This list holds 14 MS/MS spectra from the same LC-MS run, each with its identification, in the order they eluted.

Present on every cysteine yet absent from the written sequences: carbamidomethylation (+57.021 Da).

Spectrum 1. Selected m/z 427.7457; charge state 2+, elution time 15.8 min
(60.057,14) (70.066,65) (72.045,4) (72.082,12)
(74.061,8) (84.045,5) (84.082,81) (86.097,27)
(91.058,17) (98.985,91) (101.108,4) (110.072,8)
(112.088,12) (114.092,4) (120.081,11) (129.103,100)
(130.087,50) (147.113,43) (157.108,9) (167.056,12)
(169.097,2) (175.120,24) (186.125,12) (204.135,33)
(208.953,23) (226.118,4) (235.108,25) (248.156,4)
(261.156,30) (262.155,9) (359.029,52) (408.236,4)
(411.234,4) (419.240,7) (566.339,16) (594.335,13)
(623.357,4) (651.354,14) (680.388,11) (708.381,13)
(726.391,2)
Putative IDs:
#1 RPATPAGGK: 98%
Precursor neutral mass: 853.477 Da
What each peak is:
(60.057,14)(none) (70.066,65)(P immonium) (72.045,4)(none) (72.082,12)(none)
(74.061,8)(T immonium) (84.045,5)(none) (84.082,81)(K-NH3 immonium) (86.097,27)(none)
(91.058,17)(none) (98.985,91)(none) (101.108,4)(K immonium) (110.072,8)(none)
(112.088,12)(R-NH3 immonium) (114.092,4)(none) (120.081,11)(none) (129.103,100)(y1-H2O)
(130.087,50)(y1-NH3) (147.113,43)(y1) (157.108,9)(none) (167.056,12)(none)
(169.097,2)(none) (175.120,24)(none) (186.125,12)(y2-H2O) (204.135,33)(y2)
(208.953,23)(none) (226.118,4)(int PAG) (235.108,25)(none) (248.156,4)(none)
(261.156,30)(y3) (262.155,9)(b5 2+) (359.029,52)(none) (408.236,4)(b4-H2O)
(411.234,4)(none) (419.240,7)(none) (566.339,16)(a6) (594.335,13)(b6)
(623.357,4)(none) (651.354,14)(b7) (680.388,11)(a8) (708.381,13)(b8)
(726.391,2)(none)

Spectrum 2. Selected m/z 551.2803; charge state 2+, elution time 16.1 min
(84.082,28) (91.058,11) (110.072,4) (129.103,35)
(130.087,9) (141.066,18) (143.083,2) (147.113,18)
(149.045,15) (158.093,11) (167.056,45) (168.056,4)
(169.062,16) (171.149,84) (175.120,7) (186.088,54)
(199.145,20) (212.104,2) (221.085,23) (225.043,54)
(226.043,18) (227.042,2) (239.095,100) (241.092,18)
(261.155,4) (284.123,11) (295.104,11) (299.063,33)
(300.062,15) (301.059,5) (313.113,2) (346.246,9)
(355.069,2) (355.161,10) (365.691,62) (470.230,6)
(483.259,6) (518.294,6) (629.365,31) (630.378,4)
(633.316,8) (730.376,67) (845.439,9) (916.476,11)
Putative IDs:
#1 ANADTPADAKK: 99%
Precursor neutral mass: 1100.546 Da
What each peak is:
(84.082,28)(K-NH3 immonium) (91.058,11)(none) (110.072,4)(none) (129.103,35)(y1-H2O)
(130.087,9)(y1-NH3) (141.066,18)(none) (143.083,2)(none) (147.113,18)(y1)
(149.045,15)(none) (158.093,11)(a2) (167.056,45)(none) (168.056,4)(none)
(169.062,16)(b2-NH3) (171.149,84)(none) (175.120,7)(none) (186.088,54)(b2)
(199.145,20)(none) (212.104,2)(none) (221.085,23)(none) (225.043,54)(none)
(226.043,18)(none) (227.042,2)(none) (239.095,100)(none) (241.092,18)(none)
(261.155,4)(none) (284.123,11)(none) (295.104,11)(none) (299.063,33)(none)
(300.062,15)(none) (301.059,5)(none) (313.113,2)(none) (346.246,9)(y3)
(355.069,2)(none) (355.161,10)(none) (365.691,62)(none) (470.230,6)(none)
(483.259,6)(none) (518.294,6)(none) (629.365,31)(y6) (630.378,4)(none)
(633.316,8)(none) (730.376,67)(none) (845.439,9)(y8) (916.476,11)(y9)

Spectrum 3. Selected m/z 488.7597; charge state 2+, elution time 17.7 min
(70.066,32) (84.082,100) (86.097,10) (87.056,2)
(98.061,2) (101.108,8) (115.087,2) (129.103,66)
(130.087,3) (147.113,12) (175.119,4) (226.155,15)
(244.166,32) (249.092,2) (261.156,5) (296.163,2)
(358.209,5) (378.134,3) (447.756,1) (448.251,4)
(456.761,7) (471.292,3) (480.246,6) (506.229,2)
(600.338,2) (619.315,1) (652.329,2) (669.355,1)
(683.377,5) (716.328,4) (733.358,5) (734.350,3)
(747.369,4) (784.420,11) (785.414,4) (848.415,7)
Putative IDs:
#1 KTM[+15.9949]ELNPK: 99%
Precursor neutral mass: 975.505 Da
What each peak is:
(70.066,32)(P immonium) (84.082,100)(K-NH3 immonium) (86.097,10)(L/I immonium) (87.056,2)(N immonium)
(98.061,2)(none) (101.108,8)(a1) (115.087,2)(none) (129.103,66)(y1-H2O)
(130.087,3)(y1-NH3) (147.113,12)(y1) (175.119,4)(none) (226.155,15)(y2-H2O)
(244.166,32)(y2) (249.092,2)(none) (261.156,5)(none) (296.163,2)(none)
(358.209,5)(y3) (378.134,3)(int TM[+15.9949]E) (447.756,1)(none) (448.251,4)(none)
(456.761,7)(precursor-CH4SO 2+) (471.292,3)(y4) (480.246,6)(precursor-NH3 2+) (506.229,2)(b4)
(600.338,2)(y5) (619.315,1)(b5) (652.329,2)(none) (669.355,1)(b6-CH4SO)
(683.377,5)(y6-CH4SO) (716.328,4)(b6-NH3) (733.358,5)(b6) (734.350,3)(none)
(747.369,4)(y6) (784.420,11)(y7-CH4SO) (785.414,4)(none) (848.415,7)(y7)

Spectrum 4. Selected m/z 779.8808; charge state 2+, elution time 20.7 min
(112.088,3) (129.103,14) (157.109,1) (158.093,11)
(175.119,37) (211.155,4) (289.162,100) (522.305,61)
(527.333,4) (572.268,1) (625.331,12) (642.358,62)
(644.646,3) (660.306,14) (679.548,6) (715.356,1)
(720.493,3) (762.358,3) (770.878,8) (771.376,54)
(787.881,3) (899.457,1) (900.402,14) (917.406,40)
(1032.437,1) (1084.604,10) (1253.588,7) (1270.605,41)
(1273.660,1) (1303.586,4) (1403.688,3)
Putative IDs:
#1 RVTAVDQEGGAADGGR: 90%
Precursor neutral mass: 1557.747 Da
What each peak is:
(112.088,3)(R-NH3 immonium) (129.103,14)(none) (157.109,1)(y1-H2O) (158.093,11)(y1-NH3)
(175.119,37)(y1) (211.155,4)(none) (289.162,100)(y3) (522.305,61)(none)
(527.333,4)(b5) (572.268,1)(none) (625.331,12)(b6-NH3) (642.358,62)(b6)
(644.646,3)(none) (660.306,14)(y8) (679.548,6)(none) (715.356,1)(none)
(720.493,3)(none) (762.358,3)(none) (770.878,8)(precursor-H2O 2+) (771.376,54)(precursor-NH3 2+)
(787.881,3)(none) (899.457,1)(b8) (900.402,14)(none) (917.406,40)(y10)
(1032.437,1)(y11) (1084.604,10)(none) (1253.588,7)(none) (1270.605,41)(b13)
(1273.660,1)(none) (1303.586,4)(y14) (1403.688,3)(none)

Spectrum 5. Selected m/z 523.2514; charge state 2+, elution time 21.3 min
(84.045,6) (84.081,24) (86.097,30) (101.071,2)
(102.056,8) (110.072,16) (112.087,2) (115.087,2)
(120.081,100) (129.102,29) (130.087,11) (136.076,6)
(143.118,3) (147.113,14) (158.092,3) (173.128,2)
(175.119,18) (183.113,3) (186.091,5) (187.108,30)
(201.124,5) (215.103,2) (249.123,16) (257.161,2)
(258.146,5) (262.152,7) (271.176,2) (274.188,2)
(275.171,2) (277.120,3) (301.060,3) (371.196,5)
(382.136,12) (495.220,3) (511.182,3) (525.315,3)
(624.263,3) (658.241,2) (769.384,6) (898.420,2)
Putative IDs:
#1 FEDEHIQK: 99%
Precursor neutral mass: 1044.488 Da
What each peak is:
(84.045,6)(E-H2O immonium) (84.081,24)(K-NH3 immonium) (86.097,30)(L/I immonium) (101.071,2)(Q immonium)
(102.056,8)(E immonium) (110.072,16)(H immonium) (112.087,2)(none) (115.087,2)(none)
(120.081,100)(F immonium) (129.102,29)(y1-H2O) (130.087,11)(y1-NH3) (136.076,6)(none)
(143.118,3)(none) (147.113,14)(y1) (158.092,3)(none) (173.128,2)(none)
(175.119,18)(none) (183.113,3)(none) (186.091,5)(none) (187.108,30)(none)
(201.124,5)(none) (215.103,2)(none) (249.123,16)(a2) (257.161,2)(y2-H2O)
(258.146,5)(y2-NH3) (262.152,7)(none) (271.176,2)(none) (274.188,2)(none)
(275.171,2)(y2) (277.120,3)(b2) (301.060,3)(none) (371.196,5)(none)
(382.136,12)(int DEH) (495.220,3)(int DEHI) (511.182,3)(int EDEH) (525.315,3)(y4)
(624.263,3)(none) (658.241,2)(b5) (769.384,6)(y6) (898.420,2)(y7)

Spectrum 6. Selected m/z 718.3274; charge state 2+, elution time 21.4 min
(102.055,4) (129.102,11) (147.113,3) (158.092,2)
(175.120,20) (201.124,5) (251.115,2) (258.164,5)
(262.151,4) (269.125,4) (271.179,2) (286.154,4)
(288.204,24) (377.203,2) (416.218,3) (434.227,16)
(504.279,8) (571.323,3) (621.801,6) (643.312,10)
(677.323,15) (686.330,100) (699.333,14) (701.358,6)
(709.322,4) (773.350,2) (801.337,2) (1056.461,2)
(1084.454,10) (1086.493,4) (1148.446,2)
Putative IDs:
#1 EREEQEM[+15.9949]AELR: 90%
Precursor neutral mass: 1434.640 Da
What each peak is:
(102.055,4)(a1) (129.102,11)(none) (147.113,3)(none) (158.092,2)(y1-NH3)
(175.120,20)(y1) (201.124,5)(none) (251.115,2)(none) (258.164,5)(none)
(262.151,4)(none) (269.125,4)(b2-NH3) (271.179,2)(y2-NH3) (286.154,4)(b2)
(288.204,24)(y2) (377.203,2)(none) (416.218,3)(none) (434.227,16)(none)
(504.279,8)(none) (571.323,3)(y5-CH4SO) (621.801,6)(none) (643.312,10)(none)
(677.323,15)(none) (686.330,100)(precursor-CH4SO 2+) (699.333,14)(none) (701.358,6)(none)
(709.322,4)(precursor-H2O 2+) (773.350,2)(none) (801.337,2)(b6) (1056.461,2)(none)
(1084.454,10)(b9-CH4SO) (1086.493,4)(none) (1148.446,2)(b9)

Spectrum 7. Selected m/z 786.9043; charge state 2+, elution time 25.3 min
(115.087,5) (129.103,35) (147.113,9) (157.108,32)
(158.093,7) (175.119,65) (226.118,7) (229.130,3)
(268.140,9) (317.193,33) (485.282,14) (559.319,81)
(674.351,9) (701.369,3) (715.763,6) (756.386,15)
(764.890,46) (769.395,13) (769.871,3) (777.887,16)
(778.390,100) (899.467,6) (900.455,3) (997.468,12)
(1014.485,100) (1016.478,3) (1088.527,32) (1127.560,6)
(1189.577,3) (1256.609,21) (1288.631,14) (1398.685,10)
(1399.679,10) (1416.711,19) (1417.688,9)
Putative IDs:
#1 RQVTPSTEDLEAAR: 99%
Precursor neutral mass: 1571.794 Da
What each peak is:
(115.087,5)(none) (129.103,35)(none) (147.113,9)(none) (157.108,32)(y1-H2O)
(158.093,7)(y1-NH3) (175.119,65)(y1) (226.118,7)(none) (229.130,3)(y2-NH3)
(268.140,9)(b2-NH3) (317.193,33)(y3) (485.282,14)(b4) (559.319,81)(y5)
(674.351,9)(y6) (701.369,3)(none) (715.763,6)(none) (756.386,15)(none)
(764.890,46)(none) (769.395,13)(none) (769.871,3)(none) (777.887,16)(precursor-H2O 2+)
(778.390,100)(precursor-NH3 2+) (899.467,6)(b8) (900.455,3)(none) (997.468,12)(b9-NH3)
(1014.485,100)(b9) (1016.478,3)(none) (1088.527,32)(y10) (1127.560,6)(b10)
(1189.577,3)(y11) (1256.609,21)(b11) (1288.631,14)(y12) (1398.685,10)(b13)
(1399.679,10)(y13-NH3) (1416.711,19)(y13) (1417.688,9)(none)

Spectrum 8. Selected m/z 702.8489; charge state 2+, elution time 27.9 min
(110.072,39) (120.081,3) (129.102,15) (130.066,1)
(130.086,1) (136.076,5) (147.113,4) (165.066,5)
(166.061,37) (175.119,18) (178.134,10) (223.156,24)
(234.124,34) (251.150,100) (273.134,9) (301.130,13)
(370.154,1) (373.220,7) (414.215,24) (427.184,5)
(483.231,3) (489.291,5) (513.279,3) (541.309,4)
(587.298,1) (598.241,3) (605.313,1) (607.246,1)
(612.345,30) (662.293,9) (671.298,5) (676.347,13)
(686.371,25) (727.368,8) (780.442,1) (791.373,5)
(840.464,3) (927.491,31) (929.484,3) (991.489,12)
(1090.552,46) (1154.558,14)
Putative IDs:
#1 LHYSIDAPM[+15.9949]SVR: 99%
Precursor neutral mass: 1403.683 Da
What each peak is:
(110.072,39)(H immonium) (120.081,3)(none) (129.102,15)(none) (130.066,1)(none)
(130.086,1)(none) (136.076,5)(Y immonium) (147.113,4)(none) (165.066,5)(none)
(166.061,37)(none) (175.119,18)(y1) (178.134,10)(none) (223.156,24)(a2)
(234.124,34)(none) (251.150,100)(b2) (273.134,9)(int HY-CO) (301.130,13)(int HY)
(370.154,1)(none) (373.220,7)(none) (414.215,24)(b3) (427.184,5)(none)
(483.231,3)(b4-H2O) (489.291,5)(none) (513.279,3)(none) (541.309,4)(y5-CH4SO)
(587.298,1)(y5-H2O) (598.241,3)(none) (605.313,1)(y5) (607.246,1)(none)
(612.345,30)(y6-CH4SO) (662.293,9)(none) (671.298,5)(none) (676.347,13)(y6)
(686.371,25)(none) (727.368,8)(none) (780.442,1)(none) (791.373,5)(y7)
(840.464,3)(y8-CH4SO) (927.491,31)(y9-CH4SO) (929.484,3)(none) (991.489,12)(y9)
(1090.552,46)(y10-CH4SO) (1154.558,14)(y10)

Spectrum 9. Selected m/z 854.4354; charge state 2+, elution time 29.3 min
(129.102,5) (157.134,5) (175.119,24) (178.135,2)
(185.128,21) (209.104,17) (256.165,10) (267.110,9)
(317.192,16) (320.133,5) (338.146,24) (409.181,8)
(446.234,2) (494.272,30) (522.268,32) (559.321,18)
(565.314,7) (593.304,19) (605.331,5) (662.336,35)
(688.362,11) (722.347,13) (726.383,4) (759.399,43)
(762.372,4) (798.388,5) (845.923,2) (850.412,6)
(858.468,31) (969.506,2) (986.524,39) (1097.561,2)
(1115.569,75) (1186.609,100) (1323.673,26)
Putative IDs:
#1 LAAEHAEQVAELEAAR: 99%
Precursor neutral mass: 1706.856 Da
What each peak is:
(129.102,5)(none) (157.134,5)(a2) (175.119,24)(y1) (178.135,2)(none)
(185.128,21)(b2) (209.104,17)(int HA) (256.165,10)(b3) (267.110,9)(int EH)
(317.192,16)(y3) (320.133,5)(int AEH-H2O) (338.146,24)(int AEH) (409.181,8)(int AAEH)
(446.234,2)(y4) (494.272,30)(a5) (522.268,32)(b5) (559.321,18)(y5)
(565.314,7)(none) (593.304,19)(b6) (605.331,5)(none) (662.336,35)(y12 2+)
(688.362,11)(y6) (722.347,13)(b7) (726.383,4)(none) (759.399,43)(y7)
(762.372,4)(y14 2+) (798.388,5)(none) (845.923,2)(precursor-NH3 2+) (850.412,6)(b8)
(858.468,31)(y8) (969.506,2)(y9-NH3) (986.524,39)(y9) (1097.561,2)(y10-H2O)
(1115.569,75)(y10) (1186.609,100)(y11) (1323.673,26)(y12)

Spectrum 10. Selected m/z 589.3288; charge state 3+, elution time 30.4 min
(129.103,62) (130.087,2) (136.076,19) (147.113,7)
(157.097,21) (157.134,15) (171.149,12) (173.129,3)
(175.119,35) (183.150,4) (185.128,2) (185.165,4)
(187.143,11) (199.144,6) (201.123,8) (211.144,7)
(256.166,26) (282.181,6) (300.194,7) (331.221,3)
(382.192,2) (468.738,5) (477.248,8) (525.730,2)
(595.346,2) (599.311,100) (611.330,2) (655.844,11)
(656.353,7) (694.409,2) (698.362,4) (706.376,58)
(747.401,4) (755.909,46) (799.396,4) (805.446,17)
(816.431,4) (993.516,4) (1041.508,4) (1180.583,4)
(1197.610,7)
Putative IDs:
#1 GVVVTIPFHTSPAERR: 99%
Precursor neutral mass: 1764.965 Da
What each peak is:
(129.103,62)(a2) (130.087,2)(none) (136.076,19)(none) (147.113,7)(none)
(157.097,21)(b2) (157.134,15)(none) (171.149,12)(int VV-CO) (173.129,3)(int VT-CO)
(175.119,35)(y1) (183.150,4)(int IP-CO) (185.128,2)(none) (185.165,4)(none)
(187.143,11)(none) (199.144,6)(int VV) (201.123,8)(int VT) (211.144,7)(int IP)
(256.166,26)(b3) (282.181,6)(int VVT-H2O) (300.194,7)(int VVT) (331.221,3)(y2)
(382.192,2)(none) (468.738,5)(y8-NH3 2+) (477.248,8)(y8 2+) (525.730,2)(none)
(595.346,2)(none) (599.311,100)(y10 2+) (611.330,2)(y5-NH3) (655.844,11)(y11 2+)
(656.353,7)(none) (694.409,2)(none) (698.362,4)(y6-NH3) (706.376,58)(y12 2+)
(747.401,4)(y13-NH3 2+) (755.909,46)(y13 2+) (799.396,4)(y7-NH3) (805.446,17)(y14 2+)
(816.431,4)(y7) (993.516,4)(none) (1041.508,4)(none) (1180.583,4)(y10-NH3)
(1197.610,7)(y10)

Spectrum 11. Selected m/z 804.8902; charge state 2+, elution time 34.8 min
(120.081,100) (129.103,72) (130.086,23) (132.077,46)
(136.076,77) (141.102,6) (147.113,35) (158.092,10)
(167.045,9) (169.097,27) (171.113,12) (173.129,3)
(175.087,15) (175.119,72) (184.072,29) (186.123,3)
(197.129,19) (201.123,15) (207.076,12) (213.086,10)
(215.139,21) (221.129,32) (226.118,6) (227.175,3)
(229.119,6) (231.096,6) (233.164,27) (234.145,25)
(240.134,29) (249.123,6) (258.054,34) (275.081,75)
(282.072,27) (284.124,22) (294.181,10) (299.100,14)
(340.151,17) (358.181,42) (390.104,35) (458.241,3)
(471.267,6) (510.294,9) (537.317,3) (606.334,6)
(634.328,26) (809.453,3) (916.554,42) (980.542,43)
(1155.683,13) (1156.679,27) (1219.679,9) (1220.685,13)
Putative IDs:
#1 NCDPAAPLM[+15.9949]LYISK: 90%
Precursor neutral mass: 1607.766 Da
What each peak is:
(120.081,100)(none) (129.103,72)(y1-H2O) (130.086,23)(y1-NH3) (132.077,46)(none)
(136.076,77)(Y immonium) (141.102,6)(none) (147.113,35)(y1) (158.092,10)(none)
(167.045,9)(none) (169.097,27)(none) (171.113,12)(none) (173.129,3)(none)
(175.087,15)(none) (175.119,72)(none) (184.072,29)(none) (186.123,3)(none)
(197.129,19)(none) (201.123,15)(none) (207.076,12)(none) (213.086,10)(none)
(215.139,21)(none) (221.129,32)(none) (226.118,6)(none) (227.175,3)(none)
(229.119,6)(none) (231.096,6)(none) (233.164,27)(none) (234.145,25)(y2)
(240.134,29)(int PAA) (249.123,6)(none) (258.054,34)(b2-NH3) (275.081,75)(b2)
(282.072,27)(none) (284.124,22)(int DPA) (294.181,10)(none) (299.100,14)(none)
(340.151,17)(none) (358.181,42)(int PLM[+15.9949]) (390.104,35)(b3) (458.241,3)(none)
(471.267,6)(int PLM[+15.9949]L) (510.294,9)(y4) (537.317,3)(none) (606.334,6)(none)
(634.328,26)(int PLM[+15.9949]LY) (809.453,3)(none) (916.554,42)(y8-CH4SO) (980.542,43)(y8)
(1155.683,13)(y11-CH4SO) (1156.679,27)(none) (1219.679,9)(y11) (1220.685,13)(y11 M+1)

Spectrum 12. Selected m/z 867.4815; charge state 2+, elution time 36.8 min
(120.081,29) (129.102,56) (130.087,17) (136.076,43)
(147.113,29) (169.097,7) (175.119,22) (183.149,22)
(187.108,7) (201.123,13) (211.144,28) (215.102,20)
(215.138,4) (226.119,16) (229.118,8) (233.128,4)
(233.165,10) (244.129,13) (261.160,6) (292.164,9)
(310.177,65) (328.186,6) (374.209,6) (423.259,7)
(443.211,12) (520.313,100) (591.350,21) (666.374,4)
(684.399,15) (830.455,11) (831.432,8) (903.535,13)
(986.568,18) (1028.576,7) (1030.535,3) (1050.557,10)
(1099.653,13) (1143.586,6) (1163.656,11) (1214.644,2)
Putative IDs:
#1 VDLDKLM[+15.9949]AQLAPLYK: 99%
Precursor neutral mass: 1732.948 Da
What each peak is:
(120.081,29)(none) (129.102,56)(y1-H2O) (130.087,17)(y1-NH3) (136.076,43)(Y immonium)
(147.113,29)(y1) (169.097,7)(int AP) (175.119,22)(none) (183.149,22)(int PL-CO)
(187.108,7)(a2) (201.123,13)(int DL-CO) (211.144,28)(int PL) (215.102,20)(b2)
(215.138,4)(none) (226.119,16)(none) (229.118,8)(int DL) (233.128,4)(none)
(233.165,10)(none) (244.129,13)(int DK) (261.160,6)(none) (292.164,9)(y2-H2O)
(310.177,65)(y2) (328.186,6)(b3) (374.209,6)(int PLY) (423.259,7)(y3)
(443.211,12)(b4) (520.313,100)(y4) (591.350,21)(y5) (666.374,4)(b6-H2O)
(684.399,15)(b6) (830.455,11)(none) (831.432,8)(b7) (903.535,13)(y8)
(986.568,18)(y9-CH4SO) (1028.576,7)(none) (1030.535,3)(b9) (1050.557,10)(y9)
(1099.653,13)(y10-CH4SO) (1143.586,6)(b10) (1163.656,11)(y10) (1214.644,2)(b11)

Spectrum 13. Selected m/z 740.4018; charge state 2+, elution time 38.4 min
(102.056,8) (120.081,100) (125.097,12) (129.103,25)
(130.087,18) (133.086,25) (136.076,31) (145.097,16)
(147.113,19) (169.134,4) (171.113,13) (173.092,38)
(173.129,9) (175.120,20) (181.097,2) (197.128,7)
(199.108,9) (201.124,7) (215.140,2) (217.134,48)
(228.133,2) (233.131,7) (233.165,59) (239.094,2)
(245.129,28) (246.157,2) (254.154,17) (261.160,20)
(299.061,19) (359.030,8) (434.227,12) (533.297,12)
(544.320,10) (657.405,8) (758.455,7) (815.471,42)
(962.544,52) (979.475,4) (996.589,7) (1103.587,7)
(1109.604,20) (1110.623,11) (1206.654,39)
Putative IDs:
#1 TATPFFGTLAQLGR: 99%
Precursor neutral mass: 1478.789 Da
What each peak is:
(102.056,8)(none) (120.081,100)(F immonium) (125.097,12)(none) (129.103,25)(none)
(130.087,18)(none) (133.086,25)(none) (136.076,31)(none) (145.097,16)(a2)
(147.113,19)(none) (169.134,4)(none) (171.113,13)(int LG) (173.092,38)(b2)
(173.129,9)(none) (175.120,20)(y1) (181.097,2)(int TP-H2O) (197.128,7)(int TL-H2O)
(199.108,9)(int TP) (201.124,7)(none) (215.140,2)(int TL) (217.134,48)(int PF-CO)
(228.133,2)(none) (233.131,7)(none) (233.165,59)(none) (239.094,2)(none)
(245.129,28)(int PF) (246.157,2)(none) (254.154,17)(none) (261.160,20)(none)
(299.061,19)(none) (359.030,8)(none) (434.227,12)(none) (533.297,12)(none)
(544.320,10)(y5) (657.405,8)(y6) (758.455,7)(y7) (815.471,42)(y8)
(962.544,52)(y9) (979.475,4)(none) (996.589,7)(none) (1103.587,7)(none)
(1109.604,20)(y10) (1110.623,11)(none) (1206.654,39)(y11)

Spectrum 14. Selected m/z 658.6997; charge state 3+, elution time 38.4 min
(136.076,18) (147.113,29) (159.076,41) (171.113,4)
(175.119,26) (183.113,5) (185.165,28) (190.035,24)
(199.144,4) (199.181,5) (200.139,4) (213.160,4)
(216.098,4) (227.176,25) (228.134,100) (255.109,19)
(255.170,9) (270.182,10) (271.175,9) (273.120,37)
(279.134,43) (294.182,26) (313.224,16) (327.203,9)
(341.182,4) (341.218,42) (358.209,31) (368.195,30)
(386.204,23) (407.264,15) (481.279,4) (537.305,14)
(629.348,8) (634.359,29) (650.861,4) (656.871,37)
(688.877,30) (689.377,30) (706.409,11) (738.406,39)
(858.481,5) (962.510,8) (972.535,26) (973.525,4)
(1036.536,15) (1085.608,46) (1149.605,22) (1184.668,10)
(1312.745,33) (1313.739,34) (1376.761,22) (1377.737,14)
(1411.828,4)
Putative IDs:
#1 SAGGLLVGAVLNM[+15.9949]RPDLFK: 99%
Precursor neutral mass: 1973.077 Da
What each peak is:
(136.076,18)(none) (147.113,29)(y1) (159.076,41)(b2) (171.113,4)(none)
(175.119,26)(none) (183.113,5)(none) (185.165,28)(none) (190.035,24)(none)
(199.144,4)(none) (199.181,5)(none) (200.139,4)(none) (213.160,4)(none)
(216.098,4)(b3) (227.176,25)(none) (228.134,100)(int GGL) (255.109,19)(b4-H2O)
(255.170,9)(none) (270.182,10)(int LVG) (271.175,9)(none) (273.120,37)(b4)
(279.134,43)(none) (294.182,26)(y2) (313.224,16)(none) (327.203,9)(int VLN)
(341.182,4)(none) (341.218,42)(int GGLL) (358.209,31)(a5) (368.195,30)(b5-H2O)
(386.204,23)(b5) (407.264,15)(y3) (481.279,4)(b6-H2O) (537.305,14)(none)
(629.348,8)(none) (634.359,29)(none) (650.861,4)(none) (656.871,37)(y12-CH4SO 2+)
(688.877,30)(y12 2+) (689.377,30)(y12 2+ M+1) (706.409,11)(y13-CH4SO 2+) (738.406,39)(y13 2+)
(858.481,5)(y7-CH4SO) (962.510,8)(none) (972.535,26)(none) (973.525,4)(none)
(1036.536,15)(y8) (1085.608,46)(y9-CH4SO) (1149.605,22)(y9) (1184.668,10)(none)
(1312.745,33)(y12-CH4SO) (1313.739,34)(y12-CH4SO M+1) (1376.761,22)(none) (1377.737,14)(none)
(1411.828,4)(none)

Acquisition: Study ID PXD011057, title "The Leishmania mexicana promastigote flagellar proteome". Source organism: Leishmania mexicana MHOM/GT/2001/U1103. The study defines the protein composition of the Leishmania mexicana promastigote flagellum. Promastigotes were deflagellated by calcium shock and mechanical shearing; isolated flagella and deflagellated cell bodies were each split into detergent-soluble and detergent-insoluble fractions, and the four fractions were compared by label-free spectral index quantitation (SINQ) to find proteins enriched in each. Calcium shock and shearing, sucrose gradient centrifugation, 1% octylglucoside soluble/insoluble split; SDS-PAGE lanes cut into eight gel slices, TCEP/iodoacetamide, PNGase F deglycosylation, trypsin digestion, C18 desalting; Ultimate 3000 RSLCnano coupled to Q Exactive Orbitrap. Digested with trypsin. The mass spectrometer was Q Exactive.